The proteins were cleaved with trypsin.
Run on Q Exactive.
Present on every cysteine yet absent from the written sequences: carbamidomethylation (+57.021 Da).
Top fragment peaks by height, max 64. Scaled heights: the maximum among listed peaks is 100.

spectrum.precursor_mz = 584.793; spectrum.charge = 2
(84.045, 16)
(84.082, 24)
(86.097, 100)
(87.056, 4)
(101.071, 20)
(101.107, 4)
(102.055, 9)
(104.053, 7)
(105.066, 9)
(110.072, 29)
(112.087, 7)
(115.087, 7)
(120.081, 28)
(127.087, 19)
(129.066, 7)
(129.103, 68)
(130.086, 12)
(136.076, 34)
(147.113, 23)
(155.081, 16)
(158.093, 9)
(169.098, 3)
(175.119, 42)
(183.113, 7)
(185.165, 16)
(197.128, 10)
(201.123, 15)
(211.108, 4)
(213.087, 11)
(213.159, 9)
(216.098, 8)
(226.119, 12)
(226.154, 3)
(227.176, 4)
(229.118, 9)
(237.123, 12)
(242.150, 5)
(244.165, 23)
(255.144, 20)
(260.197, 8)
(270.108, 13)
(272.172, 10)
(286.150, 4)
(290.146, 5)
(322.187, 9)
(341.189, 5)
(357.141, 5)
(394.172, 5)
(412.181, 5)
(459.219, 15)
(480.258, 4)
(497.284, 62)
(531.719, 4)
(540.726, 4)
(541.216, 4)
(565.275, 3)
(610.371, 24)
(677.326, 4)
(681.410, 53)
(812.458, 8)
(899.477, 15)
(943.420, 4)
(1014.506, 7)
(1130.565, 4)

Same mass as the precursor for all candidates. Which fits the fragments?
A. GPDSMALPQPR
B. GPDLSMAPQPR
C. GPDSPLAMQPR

A
Matches among the b and y ions: 10 for A, 7 for B and 8 for C.

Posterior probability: 0.99
Fragment ions:
175.12	y1
272.17	y2
497.28	y4
610.37	y5
681.41	y6
899.48	y8
1014.51	y9
155.08	b2
270.11	b3
357.14	b4
158.09	y1-NH3
255.14	y2-NH3
480.26	y4-NH3
127.09	a2
213.09	int(PD)
226.12	int(PQ)
84.05	imm. Q-NH3
86.10	imm. L/I
101.07	imm. Q
104.05	imm. M
112.09	imm. R-NH3